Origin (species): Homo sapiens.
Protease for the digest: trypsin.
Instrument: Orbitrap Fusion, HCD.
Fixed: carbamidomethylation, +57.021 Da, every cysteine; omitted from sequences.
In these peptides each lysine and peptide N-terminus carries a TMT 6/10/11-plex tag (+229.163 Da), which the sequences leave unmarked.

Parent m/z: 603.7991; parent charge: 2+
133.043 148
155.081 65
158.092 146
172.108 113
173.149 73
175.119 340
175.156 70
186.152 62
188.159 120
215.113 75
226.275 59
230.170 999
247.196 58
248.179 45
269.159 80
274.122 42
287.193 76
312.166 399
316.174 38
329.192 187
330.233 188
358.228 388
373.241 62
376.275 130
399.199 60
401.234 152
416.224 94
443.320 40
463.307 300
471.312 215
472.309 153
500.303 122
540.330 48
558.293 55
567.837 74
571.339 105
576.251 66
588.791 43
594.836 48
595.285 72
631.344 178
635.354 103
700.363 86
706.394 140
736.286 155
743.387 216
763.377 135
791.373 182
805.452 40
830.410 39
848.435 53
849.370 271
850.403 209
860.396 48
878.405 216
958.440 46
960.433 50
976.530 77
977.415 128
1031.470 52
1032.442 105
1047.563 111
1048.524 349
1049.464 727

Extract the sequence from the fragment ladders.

Precursor: m/z 603.7991; charge: 2+; neutral mass: 1205.584 Da.

y ions, from the C-terminus, starting at water plus a proton (19.018):
y1 175.119: +156.101 = R
y3 329.192: +154.073 = a gap consistent with G + P
y4 416.224: +87.032 = S
y5 576.251: +160.027 = C(+57.02)
y6 736.286: +160.035 = C(+57.02)
y7 849.370: +113.084 = L/I
From: last y ion; to: whole peptide (MH+); difference: 357.22 = Q with the terminal +229.16

b series, reading in from the N-terminus, initial value a proton (1.007):
b1 358.228: +357.221 = Q with the terminal +229.16
b2 471.312: +113.084 = L/I
b3 631.344: +160.032 = C(+57.02)
b4 791.373: +160.029 = C(+57.02)
b5 878.405: +87.032 = S
From the end of the b ladder to the whole peptide (MH+, less water): 310.18 = an unread stretch

From these steps alone: QLCCS<gap 154.073>R. Read L as L or I.

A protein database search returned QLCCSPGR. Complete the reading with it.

154.073 = PG (calculated 154.074)
Its calculated mass is 1205.585 Da, and the precursor gives 1205.584.

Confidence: very strong, 99%
Assigned peaks: y1 +R (175.119) | y3 +PG (329.192) | y4 +S (416.224) | y5 +C (576.251) | y6 +C (736.286) | y7 +L (849.370) | b1 +Q (358.228) | b2 +L (471.312) | b3 +C (631.344) | b4 +C (791.373) | b5 +S (878.405) | y1-17 (158.092) | y2-17 (215.113) | y3-17 (312.166) | y4-17 (399.199) | b5-18 (860.396) | b6-17 (958.440) | a1 (330.233) | a2 (443.320) | a4 (763.377) | precursor-17(2+) (595.285) | immonium C(cam) (133.043) | intact tag (230.170)